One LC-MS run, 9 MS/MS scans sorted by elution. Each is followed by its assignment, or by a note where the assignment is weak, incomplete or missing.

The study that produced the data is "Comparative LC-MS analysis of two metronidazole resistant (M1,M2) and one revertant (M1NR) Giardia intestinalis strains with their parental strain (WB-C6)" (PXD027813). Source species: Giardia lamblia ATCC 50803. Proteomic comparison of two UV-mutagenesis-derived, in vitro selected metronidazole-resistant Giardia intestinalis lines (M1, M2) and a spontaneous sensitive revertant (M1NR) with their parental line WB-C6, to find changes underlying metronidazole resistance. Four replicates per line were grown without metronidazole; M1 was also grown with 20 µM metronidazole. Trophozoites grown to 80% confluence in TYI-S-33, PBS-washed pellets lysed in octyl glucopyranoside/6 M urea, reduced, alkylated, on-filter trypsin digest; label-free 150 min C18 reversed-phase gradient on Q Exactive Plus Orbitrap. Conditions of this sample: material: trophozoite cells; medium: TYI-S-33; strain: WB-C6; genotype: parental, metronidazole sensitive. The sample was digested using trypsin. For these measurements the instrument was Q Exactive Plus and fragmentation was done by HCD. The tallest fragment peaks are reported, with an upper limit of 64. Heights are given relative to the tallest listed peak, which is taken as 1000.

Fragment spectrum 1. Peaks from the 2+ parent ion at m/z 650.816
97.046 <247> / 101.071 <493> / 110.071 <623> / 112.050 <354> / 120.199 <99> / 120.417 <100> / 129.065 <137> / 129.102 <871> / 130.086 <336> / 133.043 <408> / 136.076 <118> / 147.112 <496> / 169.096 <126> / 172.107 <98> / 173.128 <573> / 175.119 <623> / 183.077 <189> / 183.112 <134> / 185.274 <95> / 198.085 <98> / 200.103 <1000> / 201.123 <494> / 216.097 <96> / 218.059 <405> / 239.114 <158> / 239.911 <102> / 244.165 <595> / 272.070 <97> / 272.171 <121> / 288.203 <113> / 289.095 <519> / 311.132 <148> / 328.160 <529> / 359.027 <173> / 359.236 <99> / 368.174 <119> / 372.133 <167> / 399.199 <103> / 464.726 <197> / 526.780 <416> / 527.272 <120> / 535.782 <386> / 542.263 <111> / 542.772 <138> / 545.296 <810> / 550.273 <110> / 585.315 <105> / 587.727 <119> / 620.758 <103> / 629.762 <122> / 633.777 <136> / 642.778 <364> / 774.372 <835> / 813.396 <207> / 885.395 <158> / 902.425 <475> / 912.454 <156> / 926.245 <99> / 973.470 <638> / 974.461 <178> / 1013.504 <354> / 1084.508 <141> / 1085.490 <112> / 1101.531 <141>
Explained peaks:
200.103 → b2
774.372 → y7
545.296 → y4
973.470 → y9
175.119 → y1
328.160 → b3
101.071 → imm. Q
902.425 → y8
183.077 → b2-NH3
885.395 → y8-NH3
311.132 → b3-NH3
1084.508 → y10-NH3
1101.531 → y10
288.203 → y2
542.263 → y10-H2O 2+
399.199 → b4
359.236 → y3
172.107 → a2
Proposed sequence: AQQAQGGDE[+57.0215]AIR - favoured / AQQAQGGD[+57.0215]EAIR - outside chance
Localization is not certain.

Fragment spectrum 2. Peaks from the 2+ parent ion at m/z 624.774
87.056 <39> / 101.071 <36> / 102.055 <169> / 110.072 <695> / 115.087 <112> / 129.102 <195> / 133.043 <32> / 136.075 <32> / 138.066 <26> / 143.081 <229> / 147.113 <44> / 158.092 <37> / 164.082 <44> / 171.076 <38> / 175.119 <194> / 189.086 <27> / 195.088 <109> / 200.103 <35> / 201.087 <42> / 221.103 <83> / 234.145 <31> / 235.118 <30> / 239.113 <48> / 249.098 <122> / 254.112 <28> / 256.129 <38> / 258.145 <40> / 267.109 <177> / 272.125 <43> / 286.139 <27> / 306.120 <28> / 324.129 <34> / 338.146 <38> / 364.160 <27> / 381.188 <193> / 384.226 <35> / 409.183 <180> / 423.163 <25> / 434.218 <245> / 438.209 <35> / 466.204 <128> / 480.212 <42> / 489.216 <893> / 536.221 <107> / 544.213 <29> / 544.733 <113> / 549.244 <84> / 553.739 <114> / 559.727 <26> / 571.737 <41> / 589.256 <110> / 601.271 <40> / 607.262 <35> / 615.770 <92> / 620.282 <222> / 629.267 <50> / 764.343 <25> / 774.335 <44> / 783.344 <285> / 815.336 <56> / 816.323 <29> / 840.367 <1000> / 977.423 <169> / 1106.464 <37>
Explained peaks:
840.367 → y7
489.216 → y8 2+
110.072 → imm. H
783.344 → y6
434.218 → y3
143.081 → b2
620.282 → y5
175.119 → y1
381.188 → a4
409.183 → b4
267.109 → internal EH
102.055 → imm. E
977.423 → y8
466.204 → b5
249.098 → internal EH-H2O
553.739 → y9 2+
544.733 → y9-H2O 2+
115.087 → a2
589.256 → y10 2+
195.088 → internal HG
615.770 → precursor-H2O 2+
549.244 → y4
815.336 → b8
629.267 → b6
239.113 → internal EH-CO
272.125 → b3
201.087 → internal AE
480.212 → y8-H2O 2+
601.271 → a6
338.146 → internal AEH
158.092 → y1-NH3
1106.464 → y9
438.209 → a5
324.129 → internal EHG
136.075 → imm. Y
133.043 → imm. C(cam)
254.112 → b3-H2O
306.120 → internal EHG-H2O
Proposed sequence: AAEHGYADC[+57.0215]VR - secure
Elemental formula: C51H77N17O18S; Calculated monoisotopic mass: 1247.5353 Da; Backbone bonds with an ion: 9 of 10

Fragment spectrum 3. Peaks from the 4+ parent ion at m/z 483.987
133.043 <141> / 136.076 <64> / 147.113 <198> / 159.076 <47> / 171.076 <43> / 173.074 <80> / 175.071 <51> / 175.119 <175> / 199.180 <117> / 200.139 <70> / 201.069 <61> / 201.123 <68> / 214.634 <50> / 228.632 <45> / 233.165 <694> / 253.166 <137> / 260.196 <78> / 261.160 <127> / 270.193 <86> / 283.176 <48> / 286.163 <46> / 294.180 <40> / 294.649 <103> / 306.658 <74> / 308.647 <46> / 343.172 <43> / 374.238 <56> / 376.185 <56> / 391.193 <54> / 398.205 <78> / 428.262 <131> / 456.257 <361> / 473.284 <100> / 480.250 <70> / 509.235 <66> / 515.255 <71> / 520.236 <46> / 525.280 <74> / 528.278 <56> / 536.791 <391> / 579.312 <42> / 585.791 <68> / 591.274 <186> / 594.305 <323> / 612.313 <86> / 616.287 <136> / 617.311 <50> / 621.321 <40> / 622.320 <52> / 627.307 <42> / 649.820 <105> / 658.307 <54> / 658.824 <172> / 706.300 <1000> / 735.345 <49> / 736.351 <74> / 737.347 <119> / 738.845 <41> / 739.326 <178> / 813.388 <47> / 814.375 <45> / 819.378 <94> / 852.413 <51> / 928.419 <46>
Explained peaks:
536.791 → y9 2+
456.257 → b4
594.305 → y10 2+
147.113 → y1
658.824 → y11 2+
133.043 → imm. C(cam)
253.166 → b2-NH3
616.287 → b5
428.262 → a4
649.820 → y11-H2O 2+
270.193 → b2
260.196 → y2
480.250 → y8 2+
585.791 → y10-NH3 2+
374.238 → y3
528.278 → y9-NH3 2+
658.307 → b11 2+
520.236 → b13 3+
308.647 → b5 2+
228.632 → b4 2+
343.172 → internal RGE
738.845 → y12 2+
Proposed sequence: LRGEC[+57.0215]EDLRGENENLK picked at isotope +1 - secure
Elemental formula: C77H130N26O30S; Calculated monoisotopic mass: 1930.9167 Da; Backbone bonds with an ion: 10 of 15

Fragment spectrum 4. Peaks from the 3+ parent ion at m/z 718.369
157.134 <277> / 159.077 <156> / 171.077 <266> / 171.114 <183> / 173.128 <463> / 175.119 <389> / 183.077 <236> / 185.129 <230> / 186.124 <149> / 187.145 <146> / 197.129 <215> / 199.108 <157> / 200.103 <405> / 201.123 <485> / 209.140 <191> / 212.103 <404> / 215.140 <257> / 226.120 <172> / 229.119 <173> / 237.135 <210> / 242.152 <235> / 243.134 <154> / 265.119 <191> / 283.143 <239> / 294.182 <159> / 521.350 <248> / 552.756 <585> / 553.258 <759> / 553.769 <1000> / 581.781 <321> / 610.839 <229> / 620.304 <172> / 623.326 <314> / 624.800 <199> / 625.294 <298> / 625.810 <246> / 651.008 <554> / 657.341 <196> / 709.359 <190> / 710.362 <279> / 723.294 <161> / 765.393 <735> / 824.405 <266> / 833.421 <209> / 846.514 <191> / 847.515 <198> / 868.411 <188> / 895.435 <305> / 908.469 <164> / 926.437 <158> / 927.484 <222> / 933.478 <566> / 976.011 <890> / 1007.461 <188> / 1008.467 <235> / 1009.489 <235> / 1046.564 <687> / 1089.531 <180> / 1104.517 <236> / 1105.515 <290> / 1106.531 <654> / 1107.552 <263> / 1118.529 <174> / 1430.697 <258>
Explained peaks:
553.769 → y12 2+
765.393 → b8
1046.564 → b11
1106.531 → y12
933.478 → b10
201.123 → b2
173.128 → a2
623.326 → y7
895.435 → y10
710.362 → y8
824.405 → y9
283.143 → internal PNA
1009.489 → y11
186.124 → y2-H2O
Proposed sequence: TVDAAHGLPALPNANSPAHGGGK picked at isotope +1 - probable
Elemental formula: C92H146N30O30; Calculated monoisotopic mass: 2151.0821 Da; Backbone bonds with an ion: 9 of 22

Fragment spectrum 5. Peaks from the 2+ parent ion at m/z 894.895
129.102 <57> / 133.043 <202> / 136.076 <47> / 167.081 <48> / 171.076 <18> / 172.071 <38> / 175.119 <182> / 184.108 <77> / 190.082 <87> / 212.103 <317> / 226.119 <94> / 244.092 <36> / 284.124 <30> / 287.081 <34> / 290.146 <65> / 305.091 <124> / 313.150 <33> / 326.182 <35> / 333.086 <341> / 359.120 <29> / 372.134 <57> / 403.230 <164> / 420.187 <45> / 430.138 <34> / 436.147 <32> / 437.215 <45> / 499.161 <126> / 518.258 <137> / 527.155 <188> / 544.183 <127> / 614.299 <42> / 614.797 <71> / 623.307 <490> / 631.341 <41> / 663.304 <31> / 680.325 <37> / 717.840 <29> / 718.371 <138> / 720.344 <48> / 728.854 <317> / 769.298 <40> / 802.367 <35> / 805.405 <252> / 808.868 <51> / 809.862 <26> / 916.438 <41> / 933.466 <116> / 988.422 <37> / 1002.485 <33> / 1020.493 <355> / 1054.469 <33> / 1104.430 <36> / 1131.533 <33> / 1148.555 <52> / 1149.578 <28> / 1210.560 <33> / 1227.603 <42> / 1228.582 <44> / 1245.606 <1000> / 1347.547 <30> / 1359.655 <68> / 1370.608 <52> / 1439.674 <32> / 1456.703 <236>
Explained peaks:
1245.606 → y11
623.307 → y11 2+
1020.493 → y9
333.086 → b3
212.103 → internal PN
728.854 → y13 2+
805.405 → y7
1456.703 → y13
133.043 → imm. C(cam)
527.155 → b5-NH3
175.119 → y1
403.230 → y3
718.371 → y6
518.258 → y4
544.183 → b5
305.091 → a3
933.466 → y8
226.119 → internal PQ
184.108 → internal PN-CO
614.797 → y11-NH3 2+
1359.655 → y12
290.146 → y2
372.134 → internal C[+57.0215]PN
1148.555 → y10
808.868 → y14 2+
720.344 → y13-NH3 2+
437.215 → internal PNPQ
1228.582 → y11-NH3
614.299 → y11-H2O 2+
1227.603 → y11-H2O
916.438 → y8-NH3
631.341 → y5
769.298 → b7
680.325 → y12 2+
430.138 → b4
1131.533 → y10-NH3
1002.485 → y9-H2O
313.150 → internal PQS
1439.674 → y13-NH3
Proposed sequence: N[+0.9840]GC[+57.0215]PNPQSQSSIDLDR - secure
Elemental formula: C70H113N23O30S; Calculated monoisotopic mass: 1787.7744 Da; Backbone bonds with an ion: 14 of 15

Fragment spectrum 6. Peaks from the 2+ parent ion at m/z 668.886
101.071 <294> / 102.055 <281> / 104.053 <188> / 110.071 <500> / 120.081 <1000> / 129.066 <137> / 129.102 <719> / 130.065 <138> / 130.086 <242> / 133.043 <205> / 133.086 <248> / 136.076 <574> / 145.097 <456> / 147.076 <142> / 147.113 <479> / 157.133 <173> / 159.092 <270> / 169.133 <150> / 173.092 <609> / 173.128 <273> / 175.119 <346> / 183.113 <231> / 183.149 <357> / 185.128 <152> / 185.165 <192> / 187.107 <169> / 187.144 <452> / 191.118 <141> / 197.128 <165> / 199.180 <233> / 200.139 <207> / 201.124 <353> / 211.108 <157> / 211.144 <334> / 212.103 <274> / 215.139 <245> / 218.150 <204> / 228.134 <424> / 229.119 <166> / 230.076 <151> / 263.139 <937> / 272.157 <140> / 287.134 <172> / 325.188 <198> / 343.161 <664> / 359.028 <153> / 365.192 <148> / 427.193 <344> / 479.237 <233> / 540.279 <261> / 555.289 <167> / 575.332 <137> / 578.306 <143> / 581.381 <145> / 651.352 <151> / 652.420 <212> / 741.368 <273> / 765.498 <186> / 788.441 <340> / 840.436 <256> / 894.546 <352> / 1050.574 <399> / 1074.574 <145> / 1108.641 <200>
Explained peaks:
129.102 → y1-H2O
343.161 → b3
110.071 → imm. H
147.113 → y1
228.134 → b2
201.124 → y2-NH3
894.546 → y8
102.055 → imm. E
130.086 → y1-NH3
652.420 → y6
200.139 → a2
218.150 → y2
1108.641 → y10
765.498 → y7
211.108 → b2-NH3
581.381 → y5
Proposed sequence: LNDVELAHLLAK picked at isotope +1 - secure
Elemental formula: C60H102N16O18; Calculated monoisotopic mass: 1334.7558 Da; Backbone bonds with an ion: 8 of 11

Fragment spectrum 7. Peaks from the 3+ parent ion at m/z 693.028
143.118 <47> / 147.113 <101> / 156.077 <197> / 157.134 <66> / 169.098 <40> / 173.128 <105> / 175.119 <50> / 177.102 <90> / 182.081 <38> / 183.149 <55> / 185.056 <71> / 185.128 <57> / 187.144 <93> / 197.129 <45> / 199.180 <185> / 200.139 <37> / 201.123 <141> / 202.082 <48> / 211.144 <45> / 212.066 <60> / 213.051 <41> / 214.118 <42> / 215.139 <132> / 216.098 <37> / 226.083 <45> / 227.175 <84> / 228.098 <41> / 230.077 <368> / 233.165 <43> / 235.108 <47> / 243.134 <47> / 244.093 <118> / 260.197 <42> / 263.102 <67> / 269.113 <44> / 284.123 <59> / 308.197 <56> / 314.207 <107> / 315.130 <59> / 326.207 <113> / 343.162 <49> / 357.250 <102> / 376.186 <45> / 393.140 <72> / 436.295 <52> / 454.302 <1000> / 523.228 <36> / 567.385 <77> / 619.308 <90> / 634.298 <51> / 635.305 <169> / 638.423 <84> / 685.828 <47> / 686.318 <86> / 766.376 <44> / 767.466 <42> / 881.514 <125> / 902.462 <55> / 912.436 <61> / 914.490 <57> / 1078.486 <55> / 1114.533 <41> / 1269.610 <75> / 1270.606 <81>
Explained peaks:
454.302 → y4
199.180 → a2
881.514 → y8
244.093 → internal ADG
314.207 → a3
357.250 → y3
147.113 → y1
619.308 → b5
638.423 → y6
227.175 → b2
567.385 → y5
393.140 → internal DNY
315.130 → internal NEA
308.197 → internal IPP
1078.486 → b10-H2O
343.162 → internal IDN
766.376 → b6
260.197 → y2
767.466 → y7
Proposed sequence: IIDNYFADGSVNEAIPPLK picked at isotope +1 - secure
Elemental formula: C95H146N22O30; Calculated monoisotopic mass: 2075.0575 Da; Backbone bonds with an ion: 11 of 18

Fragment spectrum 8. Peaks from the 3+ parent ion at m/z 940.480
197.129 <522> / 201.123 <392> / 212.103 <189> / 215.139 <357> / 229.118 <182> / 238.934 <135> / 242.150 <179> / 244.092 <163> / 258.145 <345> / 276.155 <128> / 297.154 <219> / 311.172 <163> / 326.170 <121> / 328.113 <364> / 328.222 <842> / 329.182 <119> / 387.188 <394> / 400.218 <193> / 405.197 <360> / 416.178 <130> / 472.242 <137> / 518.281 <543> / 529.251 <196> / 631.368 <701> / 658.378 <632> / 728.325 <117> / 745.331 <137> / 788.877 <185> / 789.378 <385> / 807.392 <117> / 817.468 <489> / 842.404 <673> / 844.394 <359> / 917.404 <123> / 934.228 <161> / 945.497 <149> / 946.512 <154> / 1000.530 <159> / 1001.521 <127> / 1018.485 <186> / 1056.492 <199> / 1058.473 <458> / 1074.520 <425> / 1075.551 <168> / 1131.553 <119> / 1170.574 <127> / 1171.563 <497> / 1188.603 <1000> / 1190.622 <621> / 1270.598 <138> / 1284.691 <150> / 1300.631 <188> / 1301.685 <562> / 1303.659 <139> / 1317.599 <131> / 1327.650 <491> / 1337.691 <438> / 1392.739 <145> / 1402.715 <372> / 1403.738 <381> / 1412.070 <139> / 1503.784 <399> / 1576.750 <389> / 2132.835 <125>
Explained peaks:
1188.603 → y10
631.368 → y5
1301.685 → y11
518.281 → y4
197.129 → internal TL-H2O
1171.563 → y10-NH3
817.468 → y7
1503.784 → y13
387.188 → y3-H2O
201.123 → b2
1402.715 → y12
405.197 → y3
844.394 → b8
215.139 → internal TL
258.145 → y2-H2O
1056.492 → b10-H2O
529.251 → b5
400.218 → b4
1300.631 → y23-H2O 2+
229.118 → internal EV
242.150 → internal LQ
311.172 → b3-H2O
244.092 → internal NE
1284.691 → y11-NH3
745.331 → b7
472.242 → internal TELQ
416.178 → internal SQAE
276.155 → y2
1170.574 → b11-NH3
329.182 → b3
Proposed sequence: LSQAESEVTELQTTLNEQSVILEEK picked at isotope +1 - secure
Elemental formula: C119H200N30O48; Calculated monoisotopic mass: 2817.4131 Da; Backbone bonds with an ion: 15 of 24

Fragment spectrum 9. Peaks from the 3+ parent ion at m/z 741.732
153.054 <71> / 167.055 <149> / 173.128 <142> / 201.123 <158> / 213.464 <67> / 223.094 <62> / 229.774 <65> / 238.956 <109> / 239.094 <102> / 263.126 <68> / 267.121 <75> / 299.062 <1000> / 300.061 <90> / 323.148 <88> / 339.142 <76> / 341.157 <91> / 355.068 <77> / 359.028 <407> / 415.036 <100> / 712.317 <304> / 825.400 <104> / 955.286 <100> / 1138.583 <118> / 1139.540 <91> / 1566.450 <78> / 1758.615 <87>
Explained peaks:
712.317 → y6
201.123 → b2
173.128 → a2
1138.583 → y10
825.400 → y7
Proposed sequence: SLLESISLLQAELITDDFSK picked at isotope +1 - uncertain